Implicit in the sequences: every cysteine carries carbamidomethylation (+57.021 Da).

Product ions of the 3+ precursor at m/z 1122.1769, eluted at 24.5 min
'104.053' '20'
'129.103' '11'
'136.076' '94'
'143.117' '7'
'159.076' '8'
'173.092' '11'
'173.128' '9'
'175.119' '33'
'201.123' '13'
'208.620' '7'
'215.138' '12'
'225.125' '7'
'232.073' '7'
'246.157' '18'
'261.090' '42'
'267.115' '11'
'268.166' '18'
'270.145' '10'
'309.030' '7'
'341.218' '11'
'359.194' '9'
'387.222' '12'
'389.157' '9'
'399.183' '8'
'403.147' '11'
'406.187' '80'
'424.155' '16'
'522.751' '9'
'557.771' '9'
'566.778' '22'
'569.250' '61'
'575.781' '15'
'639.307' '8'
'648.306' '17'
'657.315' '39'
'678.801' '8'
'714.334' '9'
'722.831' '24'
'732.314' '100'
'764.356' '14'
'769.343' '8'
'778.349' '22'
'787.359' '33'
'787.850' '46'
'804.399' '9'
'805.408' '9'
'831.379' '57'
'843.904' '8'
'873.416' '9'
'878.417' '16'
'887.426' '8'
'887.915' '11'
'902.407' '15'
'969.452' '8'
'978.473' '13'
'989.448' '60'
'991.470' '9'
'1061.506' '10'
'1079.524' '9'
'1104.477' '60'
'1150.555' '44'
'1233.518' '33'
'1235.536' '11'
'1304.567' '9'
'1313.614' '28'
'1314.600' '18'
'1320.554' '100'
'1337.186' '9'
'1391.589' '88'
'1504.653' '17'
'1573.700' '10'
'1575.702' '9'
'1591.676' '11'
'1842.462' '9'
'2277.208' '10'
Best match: ATLTADKSSSTAYM(+15.99)Q(+0.98)LSSLASEDSAVYYCAR, fairly high
PTMs: oxidation on M14 and deamidation on Q15
Molecular formula: C141H222N36O55S2
Calculated monoisotopic mass: 3363.5123 Da
Mass error: -1.0 ppm
Bonds covered: 19 of 30
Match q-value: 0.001
Residues the ladder does not order: A1-T2, L3-T4, A5-M14
Assigned peaks: [(104.05, "immonium M"), (136.08, "immonium Y"), (159.08, "AS internal"), (173.09, "b2"), (173.13, "LS-28 internal"), (175.12, "y1"), (201.12, "LS internal"), (215.14, "TL internal"), (232.07, "CA internal"), (246.16, "y2"), (268.17, "b3-18"), (359.19, "SSLA internal"), (387.22, "b4"), (389.16, "y3-17"), (403.15, "ASED internal"), (406.19, "y3"), (569.25, "y4"), (714.33, "b14-17^2"), (722.83, "b14^2"), (732.31, "y5"), (778.35, "b15-18^2"), (787.36, "b15^2"), (787.85, "y14-17^2"), (831.38, "y6"), (843.90, "b16^2"), (878.42, "b17-18^2"), (887.43, "b17^2"), (887.92, "y16-17^2"), (902.41, "y7"), (978.47, "b19-18^2"), (989.45, "y8"), (1104.48, "y9"), (1233.52, "y10"), (1320.55, "y11"), (1391.59, "y12"), (1504.65, "y13"), (1573.70, "b15")]

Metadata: Proteolysis: trypsin. Mass spectrometer: Q Exactive HF. Fragmentation method: HCD.